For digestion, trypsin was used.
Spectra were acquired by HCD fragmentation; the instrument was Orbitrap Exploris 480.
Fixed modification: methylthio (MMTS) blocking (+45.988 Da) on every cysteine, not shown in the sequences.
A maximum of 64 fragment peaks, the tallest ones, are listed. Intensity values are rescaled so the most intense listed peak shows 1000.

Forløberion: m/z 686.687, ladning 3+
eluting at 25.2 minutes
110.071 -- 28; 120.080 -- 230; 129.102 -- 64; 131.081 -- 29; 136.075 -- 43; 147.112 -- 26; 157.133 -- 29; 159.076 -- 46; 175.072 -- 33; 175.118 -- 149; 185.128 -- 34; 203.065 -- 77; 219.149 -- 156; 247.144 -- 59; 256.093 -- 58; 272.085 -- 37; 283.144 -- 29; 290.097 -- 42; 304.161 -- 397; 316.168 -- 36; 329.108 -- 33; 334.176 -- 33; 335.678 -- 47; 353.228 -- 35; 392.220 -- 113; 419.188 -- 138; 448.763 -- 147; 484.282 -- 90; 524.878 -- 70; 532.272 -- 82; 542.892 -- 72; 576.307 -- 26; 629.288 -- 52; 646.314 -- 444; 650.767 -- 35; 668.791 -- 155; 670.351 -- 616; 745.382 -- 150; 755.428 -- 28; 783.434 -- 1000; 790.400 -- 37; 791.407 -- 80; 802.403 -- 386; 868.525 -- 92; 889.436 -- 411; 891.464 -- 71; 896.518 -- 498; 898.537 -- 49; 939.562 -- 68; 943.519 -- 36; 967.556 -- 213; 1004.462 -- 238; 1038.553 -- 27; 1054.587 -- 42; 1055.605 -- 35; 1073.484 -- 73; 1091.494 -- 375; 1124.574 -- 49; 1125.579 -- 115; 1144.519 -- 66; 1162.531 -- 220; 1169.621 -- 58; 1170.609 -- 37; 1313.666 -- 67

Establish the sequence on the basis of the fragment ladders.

Precursor record: m/z 686.687 | charge 3+ | neutral mass 2057.039 Da.

y ions read from the C-terminal end; the starting point is water plus a proton (19.018):
y1 175.118: +156.100 = R
y2 304.161: +129.043 = E
y3 419.188: +115.027 = D
y4 532.272: +113.084 = L/I
y5 646.314: +114.042 = N
y6 745.382: +99.068 = V
y7 802.403: +57.021 = G
y8 889.436: +87.033 = S
y9 1004.462: +115.026 = D
y10 1091.494: +87.032 = S
y11 1162.531: +71.037 = A
From the end of the y ladder to the whole peptide (MH+): 895.52 = a gap, left open

b series, N-terminal end first, starting from the mass of a proton (1.007):
b ion 353.228: +352.221 = a gap, left open
b ion 670.351: +317.123 = maybe M + W; order not shown
b ion 783.434: +113.083 = L/I
b ion 896.518: +113.084 = L/I
b ion 967.556: +71.038 = A
b ion 1054.587: +87.031 = S
b ion 1169.621: +115.034 = D
b ion 1313.666: +144.045 = maybe G + S; order not shown

What the steps support is [352.221][317.123]LLASDSGVNLDER; they leave the rest open. Mass does not tell L from I, so L stands for either.

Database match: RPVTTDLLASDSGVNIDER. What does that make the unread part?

Gap 352.221 -> RPV (352.222)
Gap 317.123 -> TTD (317.122)
Peptide mass: 2057.039 Da (calculated).

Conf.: secure
Interpreted peaks: internal-AS-CO at 131.081, internal-LA-CO at 157.133, internal-AS at 159.076, internal-SD-CO at 175.072, y1+ at 175.118, internal-LA at 185.128, internal-SD at 203.065, internal-SDS-H2O at 272.085, internal-SDS at 290.097, y2+ at 304.161, b6++ at 335.678, b3+ at 353.228, b7++ at 392.220, y3+ at 419.188, b8++ at 448.763, b9++ at 484.282, y4+ at 532.272, b11-H2O++ at 576.307, y5-NH3+ at 629.288, y5+ at 646.314, b6+ at 670.351, y6+ at 745.382, b7+ at 783.434, y7+ at 802.403, a8+ at 868.525, y8+ at 889.436, b8+ at 896.518, a9+ at 939.562, b9+ at 967.556, y9+ at 1004.462, b10+ at 1054.587, y10-H2O+ at 1073.484, y10+ at 1091.494, y11-H2O+ at 1144.519, y11+ at 1162.531, b11+ at 1169.621, b13+ at 1313.666